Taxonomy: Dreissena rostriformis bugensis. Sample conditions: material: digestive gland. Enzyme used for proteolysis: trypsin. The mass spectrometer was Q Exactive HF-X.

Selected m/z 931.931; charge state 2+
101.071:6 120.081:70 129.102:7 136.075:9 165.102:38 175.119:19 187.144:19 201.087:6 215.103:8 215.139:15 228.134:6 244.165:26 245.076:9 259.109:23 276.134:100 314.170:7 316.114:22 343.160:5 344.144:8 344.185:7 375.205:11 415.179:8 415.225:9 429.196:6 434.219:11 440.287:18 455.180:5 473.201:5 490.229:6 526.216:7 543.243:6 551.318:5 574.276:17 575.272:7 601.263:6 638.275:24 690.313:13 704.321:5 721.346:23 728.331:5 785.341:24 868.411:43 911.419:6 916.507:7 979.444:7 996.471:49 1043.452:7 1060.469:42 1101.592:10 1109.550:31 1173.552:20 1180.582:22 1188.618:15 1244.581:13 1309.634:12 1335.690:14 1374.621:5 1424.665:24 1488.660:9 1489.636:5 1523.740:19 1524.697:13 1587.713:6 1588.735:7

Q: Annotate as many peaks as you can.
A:
175.119,y1+
434.219,y3+
638.275,y5+
785.341,y6+
1060.469,y8+
1173.552,y9+
1244.581,y10+
1488.660,y12+
1587.713,y13+
276.134,b2+
375.205,b3+
490.229,b4+
690.313,b6+
574.276,y5-CH4SO+
721.346,y6-CH4SO+
868.411,y7-CH4SO+
996.471,y8-CH4SO+
1043.452,y8-NH3+
1109.550,y9-CH4SO+
1309.634,y11-CH4SO+
1424.665,y12-CH4SO+
1523.740,y13-CH4SO+
259.109,b2-NH3+
473.201,b4-NH3+
601.263,b5-H2O+
201.087,EA internal
215.103,VD internal
228.134,QV internal
245.076,DE internal
314.170,EAI internal
316.114,DEA internal
343.160,QVD internal
344.144,VDE internal
415.179,VDEA internal
429.196,DEAI internal
101.071,imm Q
120.081,imm F

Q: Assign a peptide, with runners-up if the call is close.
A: FQVDEAIQFFGM(ox)C(cam)VR, 0.99

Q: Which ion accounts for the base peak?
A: The peak at m/z 276.134 comes from b2+, that is, the first 2 residues (FQ), charge 1+.

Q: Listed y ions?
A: y1, y3, y5, y6, y8, y9, y10, y12 and y13.

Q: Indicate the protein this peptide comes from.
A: N-acetyltransferase domain-containing protein (DPMN_172679, A0A9D4IGU8, Dreissena polymorpha), residues 136 to 150; it is shared, with other genes numbering 1.